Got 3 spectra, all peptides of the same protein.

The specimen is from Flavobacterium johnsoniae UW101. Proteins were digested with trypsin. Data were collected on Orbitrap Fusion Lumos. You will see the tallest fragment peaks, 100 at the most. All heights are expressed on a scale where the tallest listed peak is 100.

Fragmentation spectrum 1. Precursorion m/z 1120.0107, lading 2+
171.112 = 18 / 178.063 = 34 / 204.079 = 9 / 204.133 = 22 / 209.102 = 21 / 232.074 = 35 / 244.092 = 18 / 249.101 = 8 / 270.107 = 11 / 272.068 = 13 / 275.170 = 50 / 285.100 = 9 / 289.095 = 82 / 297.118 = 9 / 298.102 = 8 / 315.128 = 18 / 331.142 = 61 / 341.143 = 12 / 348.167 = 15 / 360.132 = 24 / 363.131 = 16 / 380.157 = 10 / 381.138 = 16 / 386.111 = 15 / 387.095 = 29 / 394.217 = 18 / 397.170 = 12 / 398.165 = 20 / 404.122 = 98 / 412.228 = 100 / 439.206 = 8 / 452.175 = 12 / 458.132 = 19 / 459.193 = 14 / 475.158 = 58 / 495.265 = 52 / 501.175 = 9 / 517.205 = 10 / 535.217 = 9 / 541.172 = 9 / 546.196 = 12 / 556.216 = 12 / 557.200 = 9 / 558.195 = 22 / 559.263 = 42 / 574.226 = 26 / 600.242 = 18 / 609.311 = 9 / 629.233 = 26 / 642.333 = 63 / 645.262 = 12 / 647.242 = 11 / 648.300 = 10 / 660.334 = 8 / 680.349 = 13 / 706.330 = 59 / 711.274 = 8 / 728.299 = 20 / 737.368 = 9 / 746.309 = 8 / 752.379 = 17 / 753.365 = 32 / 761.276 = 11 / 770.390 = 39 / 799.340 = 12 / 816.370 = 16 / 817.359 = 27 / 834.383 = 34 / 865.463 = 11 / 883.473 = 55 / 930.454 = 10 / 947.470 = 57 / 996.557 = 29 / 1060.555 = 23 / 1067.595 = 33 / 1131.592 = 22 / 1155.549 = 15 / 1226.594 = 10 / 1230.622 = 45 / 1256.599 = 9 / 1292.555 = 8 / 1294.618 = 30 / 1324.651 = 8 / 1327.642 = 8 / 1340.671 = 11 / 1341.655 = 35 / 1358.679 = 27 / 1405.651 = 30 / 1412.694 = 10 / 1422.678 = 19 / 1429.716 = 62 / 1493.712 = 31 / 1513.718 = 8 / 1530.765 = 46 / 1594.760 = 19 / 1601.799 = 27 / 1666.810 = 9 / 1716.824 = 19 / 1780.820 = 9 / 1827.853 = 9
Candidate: VAC(+57.02)QDATAQM(+31.99)ALLQFM(+15.99)HAGK
Probability: 0.90
Alternatives: none in contention
Fragment matches:
  412.23 y4
  404.12 C(+57.02)QD internal
  642.33 y6-CH4SO
  1429.72 y13-CH4SO
  331.14 b3
  706.33 y6
  475.16 AC(+57.02)QD internal
  947.47 y8
  883.47 y8-CH4SO
  495.27 y5-CH4SO
  275.17 y3
  1530.77 y14-CH4SO
  1230.62 y11-CH4SO
  559.26 y5
  770.39 y7-CH4SO
  834.38 y7
  1067.60 y10-CH4SO
  1493.71 y13
  1294.62 y11
  996.56 y9-CH4SO
  1358.68 y12-CH4SO
  1601.80 y15-CH4SO
  574.23 b5
  360.13 AC(+57.02)Q internal
  1060.56 y9
  204.13 y2
  1131.59 y10
  728.30 b7-H2O
  1594.76 y14
  1716.82 y16-CH4SO
  1422.68 y12
  315.13 QDA internal
  394.22 y4-H2O
  171.11 b2
  363.13 AQM(+31.99) internal
  556.22 b5-H2O
  645.26 b6
  799.34 b8-H2O
  557.20 b5-NH3
  1780.82 y16
  1292.56 b12
  746.31 b7

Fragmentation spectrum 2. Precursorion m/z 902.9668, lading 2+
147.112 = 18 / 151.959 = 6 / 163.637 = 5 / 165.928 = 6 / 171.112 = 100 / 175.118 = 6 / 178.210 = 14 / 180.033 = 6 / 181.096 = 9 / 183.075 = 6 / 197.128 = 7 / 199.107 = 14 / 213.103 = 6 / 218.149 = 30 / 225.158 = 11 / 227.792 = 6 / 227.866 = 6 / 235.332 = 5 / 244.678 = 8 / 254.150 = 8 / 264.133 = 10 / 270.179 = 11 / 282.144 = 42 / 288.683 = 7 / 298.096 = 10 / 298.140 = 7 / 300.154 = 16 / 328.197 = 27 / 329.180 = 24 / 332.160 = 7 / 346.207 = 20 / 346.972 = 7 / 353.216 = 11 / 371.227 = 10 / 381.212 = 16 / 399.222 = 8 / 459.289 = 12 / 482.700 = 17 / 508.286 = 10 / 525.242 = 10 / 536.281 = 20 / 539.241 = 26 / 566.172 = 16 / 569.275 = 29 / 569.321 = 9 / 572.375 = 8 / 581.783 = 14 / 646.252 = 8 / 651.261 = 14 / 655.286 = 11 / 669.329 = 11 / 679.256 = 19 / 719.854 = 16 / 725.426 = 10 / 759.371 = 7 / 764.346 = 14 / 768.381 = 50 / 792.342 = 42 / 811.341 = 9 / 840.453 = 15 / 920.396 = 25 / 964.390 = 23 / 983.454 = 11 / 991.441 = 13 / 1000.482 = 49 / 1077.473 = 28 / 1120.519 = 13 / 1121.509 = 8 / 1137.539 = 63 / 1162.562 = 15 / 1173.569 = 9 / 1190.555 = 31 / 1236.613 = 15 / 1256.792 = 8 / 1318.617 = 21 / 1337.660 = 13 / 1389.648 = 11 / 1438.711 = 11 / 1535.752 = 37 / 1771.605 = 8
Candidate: VAVPTTVHC(+57.02)DH(+15.99)LIQAK
Probability: 0.90
Alternatives: none in contention
Fragment matches:
  171.11 b2
  1137.54 y9
  768.38 y13^2+
  1000.48 y8
  282.14 PTT-H2O internal
  1535.75 y13
  218.15 y2
  569.28 y9^2+
  328.20 y3-H2O
  329.18 y3-NH3
  536.28 PTTVH internal
  346.21 y3
  147.11 y1
  719.85 y12^2+
  566.17 HC(+57.02)DH(+15.99) internal
  300.15 PTT internal
  1236.61 y10
  840.45 y7
  199.11 PT internal
  1120.52 y9-NH3
  1337.66 y11
  459.29 y4
  1438.71 y12
  983.45 y8-NH3
  270.18 b3
  669.33 y11^2+
  725.43 y6
  298.10 HC(+57.02) internal
  508.29 H(+15.99)LIQ internal
  181.10 PT-H2O internal
  569.32 b6
  399.22 VPTT internal
  572.38 y5
  759.37 y13-H2O^2+
  197.13 VP internal

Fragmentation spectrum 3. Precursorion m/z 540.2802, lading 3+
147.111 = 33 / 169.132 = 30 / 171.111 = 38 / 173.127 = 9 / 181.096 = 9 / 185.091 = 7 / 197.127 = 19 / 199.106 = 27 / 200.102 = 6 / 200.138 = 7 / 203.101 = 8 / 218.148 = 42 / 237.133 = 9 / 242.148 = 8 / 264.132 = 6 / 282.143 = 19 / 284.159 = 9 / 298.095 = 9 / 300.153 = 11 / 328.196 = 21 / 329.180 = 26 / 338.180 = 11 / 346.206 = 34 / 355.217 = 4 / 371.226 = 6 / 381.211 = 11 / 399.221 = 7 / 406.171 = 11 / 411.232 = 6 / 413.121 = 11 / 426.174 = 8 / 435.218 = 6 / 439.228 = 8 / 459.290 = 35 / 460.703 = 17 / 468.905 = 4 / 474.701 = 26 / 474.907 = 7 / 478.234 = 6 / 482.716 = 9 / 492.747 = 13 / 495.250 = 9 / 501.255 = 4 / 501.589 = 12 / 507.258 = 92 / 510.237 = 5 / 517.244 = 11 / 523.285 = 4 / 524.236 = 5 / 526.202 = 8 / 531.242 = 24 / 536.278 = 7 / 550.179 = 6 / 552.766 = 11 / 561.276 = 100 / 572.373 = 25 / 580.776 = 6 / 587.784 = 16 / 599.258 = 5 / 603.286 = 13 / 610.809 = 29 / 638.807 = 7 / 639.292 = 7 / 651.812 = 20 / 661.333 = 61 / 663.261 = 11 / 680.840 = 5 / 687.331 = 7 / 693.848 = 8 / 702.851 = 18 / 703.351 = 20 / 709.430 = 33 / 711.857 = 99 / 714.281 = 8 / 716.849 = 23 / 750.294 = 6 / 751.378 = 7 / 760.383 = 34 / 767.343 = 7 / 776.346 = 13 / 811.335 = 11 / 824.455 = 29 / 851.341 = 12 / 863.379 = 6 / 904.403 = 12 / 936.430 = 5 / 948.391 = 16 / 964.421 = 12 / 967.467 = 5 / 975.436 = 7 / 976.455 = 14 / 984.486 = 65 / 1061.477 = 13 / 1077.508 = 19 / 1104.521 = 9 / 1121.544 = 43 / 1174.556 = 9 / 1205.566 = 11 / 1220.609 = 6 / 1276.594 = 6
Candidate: VPTTVHC(+57.02)DHLIQAK
Probability: 0.99
Alternatives: none in contention
Fragment matches:
  561.28 y9^2+
  711.86 y12^2+
  507.26 y13^3+
  984.49 y8
  661.33 y11^2+
  1121.54 y9
  218.15 y2
  171.11 PT-CO internal
  459.29 y4
  346.21 y3
  760.38 y13^2+
  147.11 y1
  709.43 y6
  169.13 a2
  610.81 y10^2+
  824.46 y7
  199.11 PT internal
  329.18 y3-NH3
  572.37 y5
  328.20 y3-H2O
  703.35 y12-H2O^2+ isotope
  197.13 b2
  282.14 PTT-H2O internal
  702.85 y12-H2O^2+
  492.75 y8^2+
  300.15 PTT internal
  381.21 b4-H2O
  413.12 HC(+57.02)D internal
  552.77 y9-NH3^2+
  338.18 TVH internal
  1104.52 y9-NH3
  181.10 PT-H2O internal
  237.13 VH internal
  298.10 HC(+57.02) internal
  242.15 IQ internal
  203.10 TT internal
  439.23 TTVH internal
  526.20 C(+57.02)DHL internal
  399.22 b4
  536.28 PTTVH internal
  185.09 TT-H2O internal
  751.38 y13-H2O^2+
  474.91 y12^3+
  200.14 y2-H2O
  200.10 QA internal
  580.78 b10^2+
  550.18 HC(+57.02)DH internal
  1220.61 y10
  371.23 a4
  967.47 y8-NH3
  524.24 b9^2+
  355.22 y6^2+

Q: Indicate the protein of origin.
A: Aconitate hydratase A (Fjoh_1952, A5FII8).

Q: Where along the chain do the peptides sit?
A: VACQDATAQMALLQFMHAGK (75-94), VAVPTTVHCDHLIQAK (97-112), VPTTVHCDHLIQAK (99-112).

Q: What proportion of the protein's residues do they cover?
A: A total of 36 of 765 residues (5%).